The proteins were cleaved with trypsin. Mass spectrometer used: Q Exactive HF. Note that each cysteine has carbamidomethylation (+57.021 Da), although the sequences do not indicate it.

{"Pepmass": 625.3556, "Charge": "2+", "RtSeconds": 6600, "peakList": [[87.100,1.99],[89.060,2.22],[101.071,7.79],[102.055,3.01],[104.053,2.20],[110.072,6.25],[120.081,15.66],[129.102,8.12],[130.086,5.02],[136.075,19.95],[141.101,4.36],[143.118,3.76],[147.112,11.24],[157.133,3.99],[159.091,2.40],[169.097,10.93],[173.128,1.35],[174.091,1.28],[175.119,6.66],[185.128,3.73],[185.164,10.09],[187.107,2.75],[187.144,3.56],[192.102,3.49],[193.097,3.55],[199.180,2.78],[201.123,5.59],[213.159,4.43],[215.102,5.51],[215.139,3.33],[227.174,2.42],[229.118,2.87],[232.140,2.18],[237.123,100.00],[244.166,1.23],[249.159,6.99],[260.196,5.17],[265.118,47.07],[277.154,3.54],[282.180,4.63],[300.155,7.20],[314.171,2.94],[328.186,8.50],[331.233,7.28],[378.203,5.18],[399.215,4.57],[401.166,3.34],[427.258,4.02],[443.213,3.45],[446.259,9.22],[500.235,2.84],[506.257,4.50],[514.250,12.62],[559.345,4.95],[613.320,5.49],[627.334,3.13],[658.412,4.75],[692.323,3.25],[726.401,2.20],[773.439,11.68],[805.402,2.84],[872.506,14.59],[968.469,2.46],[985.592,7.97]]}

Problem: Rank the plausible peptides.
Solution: TYIVDVIDAIK
Chance of being right: 99%

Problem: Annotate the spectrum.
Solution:
y1: 147.112
y2: 260.196
y3: 331.233
y4: 446.259
y5: 559.345
y6: 658.412
y7: 773.439
y8: 872.506
y9: 985.592
b2: 265.118
b3: 378.203
y1-H2O: 129.102
y1-NH3: 130.086
a2: 237.123
int(AI-CO): 157.133
int(AI): 185.128
int(IV-CO): 185.164
int(VD-CO): 187.107
int(ID-CO): 201.123
int(IV): 213.159
int(VD): 215.102
int(ID): 229.118
int(YI-CO): 249.159
int(YI): 277.154
int(IDA): 300.155
int(VDV): 314.171
int(IVD): 328.186
int(DVID): 443.213
imm(Y): 136.075